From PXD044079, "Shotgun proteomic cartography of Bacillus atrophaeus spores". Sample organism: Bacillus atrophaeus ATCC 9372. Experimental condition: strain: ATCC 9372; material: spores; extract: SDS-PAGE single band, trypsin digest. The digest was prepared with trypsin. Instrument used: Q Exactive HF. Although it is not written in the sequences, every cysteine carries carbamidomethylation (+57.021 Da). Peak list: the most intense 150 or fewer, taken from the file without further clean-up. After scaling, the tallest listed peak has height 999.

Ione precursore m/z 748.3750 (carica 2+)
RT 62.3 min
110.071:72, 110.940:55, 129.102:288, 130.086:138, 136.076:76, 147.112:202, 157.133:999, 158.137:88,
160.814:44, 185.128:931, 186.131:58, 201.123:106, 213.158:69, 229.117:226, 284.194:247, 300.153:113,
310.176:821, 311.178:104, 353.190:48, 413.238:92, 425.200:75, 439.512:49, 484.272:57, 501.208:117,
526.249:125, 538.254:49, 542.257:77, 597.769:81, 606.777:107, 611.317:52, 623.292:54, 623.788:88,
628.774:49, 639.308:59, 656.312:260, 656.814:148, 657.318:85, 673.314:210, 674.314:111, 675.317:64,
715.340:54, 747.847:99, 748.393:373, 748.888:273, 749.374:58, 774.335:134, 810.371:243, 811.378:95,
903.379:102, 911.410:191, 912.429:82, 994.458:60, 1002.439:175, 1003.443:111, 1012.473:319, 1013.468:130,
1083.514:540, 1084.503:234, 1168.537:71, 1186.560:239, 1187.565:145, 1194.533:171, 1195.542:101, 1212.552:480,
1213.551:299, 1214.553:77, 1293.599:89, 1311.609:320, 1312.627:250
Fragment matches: 110.071 is imm H, 129.102 is y1-H2O, 130.086 is y1-NH3, 136.076 is imm Y, 147.112 is y1, 157.133 is a2, 158.137 is a2 iso1, 185.128 is b2, 186.131 is b2 iso1, 201.123 is VE-CO internal, 213.158 is IV internal, 229.117 is VE internal, 284.194 is b3, 300.153 is VEA internal, 310.176 is y2, 311.178 is y2 iso1, 413.238 is b4, 425.200 is y3, 484.272 is b5, 501.208 is HFTD internal, 526.249 is y4, 542.257 is y9(2+), 597.769 is y10-H2O(2+), 606.777 is y10(2+), 656.312 is y11(2+), 656.814 is y11(2+) iso1, 657.318 is y11(2+) iso2, 673.314 is y5, 674.314 is y5 iso1, 675.317 is y5 iso2, 810.371 is y6, 811.378 is y6 iso1, 911.410 is y7, 994.458 is y8-H2O, 1012.473 is y8, 1013.468 is y8 iso1, 1083.514 is y9, 1168.537 is b11-H2O, 1186.560 is b11, 1187.565 is b11 iso1, 1194.533 is y10-H2O, 1195.542 is y10-H2O iso1, 1212.552 is y10, 1213.551 is y10 iso1, 1214.553 is y10 iso2, 1293.599 is y11-H2O, 1311.609 is y11
ID: AIVEATTHFTDYK (prob. 99%)
Modifications: none
Formula: C68H102N16O22
Calculated monoisotopic mass: 1494.7355 Da
Error: -0.0 ppm
Protein: Pyridoxal 5'-phosphate synthase subunit PdxS (pdxS, A0ABN3ZF65)
Species: Bacillus atrophaeus
Order taken from the database: A1-I2